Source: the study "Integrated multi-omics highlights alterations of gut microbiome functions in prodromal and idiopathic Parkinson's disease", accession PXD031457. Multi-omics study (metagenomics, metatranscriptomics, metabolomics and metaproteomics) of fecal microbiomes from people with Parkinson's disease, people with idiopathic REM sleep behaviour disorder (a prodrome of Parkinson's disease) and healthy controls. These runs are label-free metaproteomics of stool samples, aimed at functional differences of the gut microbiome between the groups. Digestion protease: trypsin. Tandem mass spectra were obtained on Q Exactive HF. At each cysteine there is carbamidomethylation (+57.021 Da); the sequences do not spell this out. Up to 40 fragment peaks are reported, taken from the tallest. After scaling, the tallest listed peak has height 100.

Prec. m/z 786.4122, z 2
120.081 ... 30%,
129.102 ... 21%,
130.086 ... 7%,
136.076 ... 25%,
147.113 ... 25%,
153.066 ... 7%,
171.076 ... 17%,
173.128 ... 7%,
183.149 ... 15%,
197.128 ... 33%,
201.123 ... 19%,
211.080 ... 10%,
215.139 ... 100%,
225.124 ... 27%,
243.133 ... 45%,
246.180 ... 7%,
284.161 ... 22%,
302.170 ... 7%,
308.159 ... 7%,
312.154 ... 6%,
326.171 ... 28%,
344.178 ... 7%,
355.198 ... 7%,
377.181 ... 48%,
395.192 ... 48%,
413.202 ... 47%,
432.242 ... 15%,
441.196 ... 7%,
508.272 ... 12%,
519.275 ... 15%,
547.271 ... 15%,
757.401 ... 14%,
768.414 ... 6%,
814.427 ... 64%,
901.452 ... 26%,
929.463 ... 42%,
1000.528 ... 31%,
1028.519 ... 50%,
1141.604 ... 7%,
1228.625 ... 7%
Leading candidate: EITSIVDGPIS[+27.9949]GEVK, 0.85
Modified residues: formylation on S11; Elemental formula: C68H114N16O26; Explained intensity: 62%; Cleavages seen: 11 of 14; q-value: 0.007
What each peak is:
- 215.139: a2+
- 814.427: y8+
- 1028.519: y10+
- 413.202: b4-H2O+
- 243.133: b2+
- 929.463: y9+
- 326.171: b3-H2O+
- 225.124: b2-H2O+
- 147.113: y1+
- 284.161: internal-ITS-H2O
- 129.102: y1-H2O+
- 201.123: internal-SI
- 547.271: y5+
- 432.242: y4+
- 757.401: y7+
- 173.128: internal-SI-CO
- 130.086: y1-NH3+
- 302.170: internal-ITS
- 1228.625: y12+
- 246.180: y2+
- 1141.604: y11+
- 344.178: b3+